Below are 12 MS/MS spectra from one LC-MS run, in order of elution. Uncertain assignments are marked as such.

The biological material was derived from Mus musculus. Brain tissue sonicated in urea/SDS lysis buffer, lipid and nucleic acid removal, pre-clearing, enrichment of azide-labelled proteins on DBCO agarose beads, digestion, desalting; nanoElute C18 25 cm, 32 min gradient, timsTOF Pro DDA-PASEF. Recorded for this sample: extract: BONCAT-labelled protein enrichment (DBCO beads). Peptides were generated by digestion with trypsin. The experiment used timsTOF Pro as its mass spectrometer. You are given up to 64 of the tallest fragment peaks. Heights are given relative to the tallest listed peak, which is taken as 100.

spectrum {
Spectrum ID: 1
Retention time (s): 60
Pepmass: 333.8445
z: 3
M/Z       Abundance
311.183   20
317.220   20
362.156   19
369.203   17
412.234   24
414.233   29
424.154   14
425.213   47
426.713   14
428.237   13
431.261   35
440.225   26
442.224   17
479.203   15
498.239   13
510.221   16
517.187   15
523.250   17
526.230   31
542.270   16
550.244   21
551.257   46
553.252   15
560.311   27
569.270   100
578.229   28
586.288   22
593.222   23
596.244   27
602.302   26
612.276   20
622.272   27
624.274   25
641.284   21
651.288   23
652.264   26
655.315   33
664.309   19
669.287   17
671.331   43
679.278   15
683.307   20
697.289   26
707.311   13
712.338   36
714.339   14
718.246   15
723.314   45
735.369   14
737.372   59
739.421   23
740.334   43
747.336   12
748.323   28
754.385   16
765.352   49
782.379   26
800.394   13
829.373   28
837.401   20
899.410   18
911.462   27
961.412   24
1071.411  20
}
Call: no confident match
Precursor neutral mass: 998.512 Da

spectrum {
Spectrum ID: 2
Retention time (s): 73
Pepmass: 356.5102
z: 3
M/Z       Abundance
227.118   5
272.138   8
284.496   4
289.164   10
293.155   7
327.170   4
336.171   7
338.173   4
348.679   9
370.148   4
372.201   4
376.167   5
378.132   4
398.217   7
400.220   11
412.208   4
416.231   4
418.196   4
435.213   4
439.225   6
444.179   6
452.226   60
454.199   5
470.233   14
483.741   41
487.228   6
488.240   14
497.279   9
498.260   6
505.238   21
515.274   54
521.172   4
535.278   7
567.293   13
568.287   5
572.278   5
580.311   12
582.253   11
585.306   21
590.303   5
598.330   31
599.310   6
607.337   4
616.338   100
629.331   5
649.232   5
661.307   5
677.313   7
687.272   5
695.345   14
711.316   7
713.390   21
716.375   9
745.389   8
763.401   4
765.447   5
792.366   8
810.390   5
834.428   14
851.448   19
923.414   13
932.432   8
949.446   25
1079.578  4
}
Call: TDRDKYNR - 0.99
Share of listed intensity explained: 27%; Precursor neutral mass: 1066.509 Da; Order not fixed by the main ion series: N7-R8
Interpreted peaks:
- 272.138: y_2-NH3
- 289.164: y_2
- 452.226: y_3
- 483.741: y_7++
- 580.311: y_4
- 695.345: y_5
- 834.428: y_6-NH3
- 851.448: y_6
- 949.446: y_7-NH3

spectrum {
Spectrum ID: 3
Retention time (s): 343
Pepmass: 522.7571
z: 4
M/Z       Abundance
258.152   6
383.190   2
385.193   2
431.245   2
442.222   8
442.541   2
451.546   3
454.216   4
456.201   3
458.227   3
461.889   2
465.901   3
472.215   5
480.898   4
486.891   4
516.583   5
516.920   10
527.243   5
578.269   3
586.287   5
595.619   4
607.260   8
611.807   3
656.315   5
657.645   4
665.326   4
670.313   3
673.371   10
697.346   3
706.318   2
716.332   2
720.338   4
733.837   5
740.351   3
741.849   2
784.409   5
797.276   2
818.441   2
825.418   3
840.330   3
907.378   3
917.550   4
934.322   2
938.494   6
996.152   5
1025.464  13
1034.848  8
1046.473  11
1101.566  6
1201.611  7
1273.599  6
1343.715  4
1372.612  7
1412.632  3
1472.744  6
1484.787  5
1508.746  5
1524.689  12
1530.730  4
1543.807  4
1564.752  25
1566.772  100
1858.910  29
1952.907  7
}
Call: TQSNNAENKRPEEETGRK - 0.60 or another sequence or form - 0.40
Precursor neutral mass: 2086.999 Da
Interpreted peaks:
- 611.807: b_11-H2O++
- 1101.566: y_9
- 1343.715: y_11
- 1472.744: y_12
- 1543.807: y_13
- 1858.910: y_16

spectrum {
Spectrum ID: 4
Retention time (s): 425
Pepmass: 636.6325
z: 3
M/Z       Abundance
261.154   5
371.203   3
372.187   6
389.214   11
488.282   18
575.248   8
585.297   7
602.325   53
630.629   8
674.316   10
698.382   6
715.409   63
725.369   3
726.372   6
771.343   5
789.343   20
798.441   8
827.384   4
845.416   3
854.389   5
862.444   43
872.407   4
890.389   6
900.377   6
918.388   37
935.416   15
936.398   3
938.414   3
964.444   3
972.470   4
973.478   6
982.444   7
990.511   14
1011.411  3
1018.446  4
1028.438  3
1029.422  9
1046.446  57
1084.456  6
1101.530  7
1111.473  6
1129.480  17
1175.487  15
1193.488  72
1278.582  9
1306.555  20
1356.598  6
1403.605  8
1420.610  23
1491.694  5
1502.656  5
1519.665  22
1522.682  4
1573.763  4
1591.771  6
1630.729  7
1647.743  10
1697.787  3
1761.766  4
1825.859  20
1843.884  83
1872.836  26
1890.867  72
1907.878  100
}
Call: none found
Precursor neutral mass: 1906.876 Da

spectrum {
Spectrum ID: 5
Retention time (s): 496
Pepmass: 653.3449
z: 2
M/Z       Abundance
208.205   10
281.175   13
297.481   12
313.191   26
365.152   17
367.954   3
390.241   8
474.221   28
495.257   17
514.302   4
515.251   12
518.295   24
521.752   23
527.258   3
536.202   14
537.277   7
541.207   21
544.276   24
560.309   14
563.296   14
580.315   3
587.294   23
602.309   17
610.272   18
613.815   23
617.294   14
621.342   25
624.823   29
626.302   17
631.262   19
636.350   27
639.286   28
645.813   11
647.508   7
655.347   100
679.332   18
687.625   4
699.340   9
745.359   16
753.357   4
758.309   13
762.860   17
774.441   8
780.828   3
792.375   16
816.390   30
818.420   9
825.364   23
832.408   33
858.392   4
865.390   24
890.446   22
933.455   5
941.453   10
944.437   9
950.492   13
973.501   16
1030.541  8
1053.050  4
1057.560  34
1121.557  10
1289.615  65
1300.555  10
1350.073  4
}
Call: none found
Precursor neutral mass: 1304.675 Da

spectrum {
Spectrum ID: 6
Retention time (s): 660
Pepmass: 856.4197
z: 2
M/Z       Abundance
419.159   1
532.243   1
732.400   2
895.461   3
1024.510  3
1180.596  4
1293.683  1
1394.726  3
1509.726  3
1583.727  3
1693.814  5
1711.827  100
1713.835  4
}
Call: AMDTLGVEYGDKERK - 0.99
Share of listed intensity explained: 89%; Precursor neutral mass: 1710.825 Da; Order not fixed by the main ion series: A1-D3, G6-V7, G10-K15
Interpreted peaks:
- 419.159: b_4
- 532.243: b_5
- 732.400: y_6
- 895.461: y_7
- 1024.510: y_8
- 1180.596: y_10
- 1293.683: y_11
- 1394.726: y_12
- 1711.827: precursor

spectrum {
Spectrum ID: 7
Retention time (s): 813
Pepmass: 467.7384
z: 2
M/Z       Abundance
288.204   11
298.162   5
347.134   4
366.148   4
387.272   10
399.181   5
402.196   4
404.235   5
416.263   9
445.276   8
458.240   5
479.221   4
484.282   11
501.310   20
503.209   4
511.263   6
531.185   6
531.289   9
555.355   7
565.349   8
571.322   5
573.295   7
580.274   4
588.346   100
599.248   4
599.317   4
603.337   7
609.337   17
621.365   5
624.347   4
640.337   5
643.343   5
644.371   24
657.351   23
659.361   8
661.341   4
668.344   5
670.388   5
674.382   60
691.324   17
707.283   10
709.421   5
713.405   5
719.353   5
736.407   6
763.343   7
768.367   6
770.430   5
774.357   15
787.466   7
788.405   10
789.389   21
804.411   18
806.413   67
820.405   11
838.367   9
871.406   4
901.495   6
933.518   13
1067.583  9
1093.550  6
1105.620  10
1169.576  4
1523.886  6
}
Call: unassigned
Precursor neutral mass: 933.462 Da

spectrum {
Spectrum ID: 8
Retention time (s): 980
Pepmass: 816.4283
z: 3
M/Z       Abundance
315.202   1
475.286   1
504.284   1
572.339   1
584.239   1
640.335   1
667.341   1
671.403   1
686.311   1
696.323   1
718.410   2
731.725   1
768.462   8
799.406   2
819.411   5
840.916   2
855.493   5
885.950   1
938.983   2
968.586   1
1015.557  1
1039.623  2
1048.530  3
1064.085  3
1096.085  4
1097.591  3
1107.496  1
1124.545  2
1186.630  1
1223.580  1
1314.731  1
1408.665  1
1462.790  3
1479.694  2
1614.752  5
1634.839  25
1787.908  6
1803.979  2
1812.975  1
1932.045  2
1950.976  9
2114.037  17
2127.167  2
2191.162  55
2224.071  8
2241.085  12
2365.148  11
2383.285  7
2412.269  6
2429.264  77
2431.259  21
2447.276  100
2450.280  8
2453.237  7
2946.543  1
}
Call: QQPYQM(+15.99)RPSLYALSPVKEPAK - 0.90
Share of listed intensity explained: 42%; Precursor neutral mass: 2446.263 Da; Order not fixed by the main ion series: P3-Y11, K17-E18, P19-K21
Interpreted peaks:
- 315.202: y_3
- 572.339: y_5
- 671.403: y_6
- 696.323: b_11-NH3++
- 768.462: y_7
- 855.493: y_8
- 968.586: y_9
- 1039.623: y_10
- 1064.085: y_19-CH4SO++
- 1096.085: y_19++
- 1408.665: b_11
- 1479.694: b_12
- 2127.167: y_19-CH4SO
- 2191.162: y_19
- 2447.276: precursor

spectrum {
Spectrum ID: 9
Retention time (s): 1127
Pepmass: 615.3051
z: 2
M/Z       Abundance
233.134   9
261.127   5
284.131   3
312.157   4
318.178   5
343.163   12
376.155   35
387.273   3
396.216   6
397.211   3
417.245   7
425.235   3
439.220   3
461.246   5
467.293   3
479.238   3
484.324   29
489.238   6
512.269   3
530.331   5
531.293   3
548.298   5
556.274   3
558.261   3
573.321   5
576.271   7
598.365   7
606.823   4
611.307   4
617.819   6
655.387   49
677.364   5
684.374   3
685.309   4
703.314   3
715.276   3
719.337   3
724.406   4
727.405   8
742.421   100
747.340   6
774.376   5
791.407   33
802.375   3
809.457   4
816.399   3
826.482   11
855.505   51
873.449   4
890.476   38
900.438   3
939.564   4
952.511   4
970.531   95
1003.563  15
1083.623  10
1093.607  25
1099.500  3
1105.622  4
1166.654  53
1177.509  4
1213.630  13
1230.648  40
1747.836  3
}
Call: (-17.03)-QESADVSLVGNK - 0.30 or another sequence or form - 0.70
Precursor neutral mass: 1228.596 Da
Interpreted peaks:
- 318.178: y_3
- 417.245: y_4
- 530.331: y_5
Likely interfering peptide: M(+15.99)IDLSGNPVLR (2+, m/z 615.83): b_2 261.127, b_3 376.155, y_3 387.273, y_4 484.324, b_4 489.238, b_5 576.271, y_5 598.365, y_6 655.387, y_7 742.421, y_8 855.505, y_9 970.531, y_10 1083.623

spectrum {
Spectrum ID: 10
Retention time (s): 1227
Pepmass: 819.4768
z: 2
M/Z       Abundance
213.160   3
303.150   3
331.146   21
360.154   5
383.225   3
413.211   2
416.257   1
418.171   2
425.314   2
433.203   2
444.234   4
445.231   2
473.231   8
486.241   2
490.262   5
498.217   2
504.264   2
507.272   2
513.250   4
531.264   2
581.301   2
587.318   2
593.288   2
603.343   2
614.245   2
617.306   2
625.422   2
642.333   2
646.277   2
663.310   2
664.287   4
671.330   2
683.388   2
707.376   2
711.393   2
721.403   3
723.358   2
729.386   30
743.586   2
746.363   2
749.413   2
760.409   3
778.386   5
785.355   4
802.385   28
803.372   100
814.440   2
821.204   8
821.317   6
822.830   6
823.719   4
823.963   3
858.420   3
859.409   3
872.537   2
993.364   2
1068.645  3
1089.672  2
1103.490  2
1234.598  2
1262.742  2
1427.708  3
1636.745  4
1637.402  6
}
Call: not identified
Precursor neutral mass: 1636.939 Da

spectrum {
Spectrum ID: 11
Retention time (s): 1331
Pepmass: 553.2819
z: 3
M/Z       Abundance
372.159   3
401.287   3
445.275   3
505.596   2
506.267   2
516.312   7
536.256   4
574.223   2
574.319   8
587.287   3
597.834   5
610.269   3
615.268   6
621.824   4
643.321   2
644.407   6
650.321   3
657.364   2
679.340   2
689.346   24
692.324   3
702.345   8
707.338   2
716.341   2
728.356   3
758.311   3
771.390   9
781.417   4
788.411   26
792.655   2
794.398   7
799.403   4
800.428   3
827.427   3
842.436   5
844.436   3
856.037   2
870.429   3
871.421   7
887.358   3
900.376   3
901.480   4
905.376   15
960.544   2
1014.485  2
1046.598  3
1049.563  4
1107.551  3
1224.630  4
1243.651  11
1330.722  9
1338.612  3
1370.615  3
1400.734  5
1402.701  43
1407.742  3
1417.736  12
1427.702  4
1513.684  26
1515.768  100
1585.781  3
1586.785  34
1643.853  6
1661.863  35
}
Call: no confident match
Precursor neutral mass: 1656.824 Da

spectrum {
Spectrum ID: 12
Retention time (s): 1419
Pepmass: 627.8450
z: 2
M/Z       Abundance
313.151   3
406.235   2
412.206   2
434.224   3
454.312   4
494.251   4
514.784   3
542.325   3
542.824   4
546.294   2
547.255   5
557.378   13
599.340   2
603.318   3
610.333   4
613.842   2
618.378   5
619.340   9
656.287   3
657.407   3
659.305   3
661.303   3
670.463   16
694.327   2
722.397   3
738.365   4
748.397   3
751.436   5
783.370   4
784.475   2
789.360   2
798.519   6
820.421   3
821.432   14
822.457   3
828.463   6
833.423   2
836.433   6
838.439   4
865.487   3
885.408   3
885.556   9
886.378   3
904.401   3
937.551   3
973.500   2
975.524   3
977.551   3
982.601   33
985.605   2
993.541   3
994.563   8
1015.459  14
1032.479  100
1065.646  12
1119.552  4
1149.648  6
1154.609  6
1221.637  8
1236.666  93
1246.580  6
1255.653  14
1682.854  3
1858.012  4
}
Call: no reliable match
Precursor neutral mass: 1253.675 Da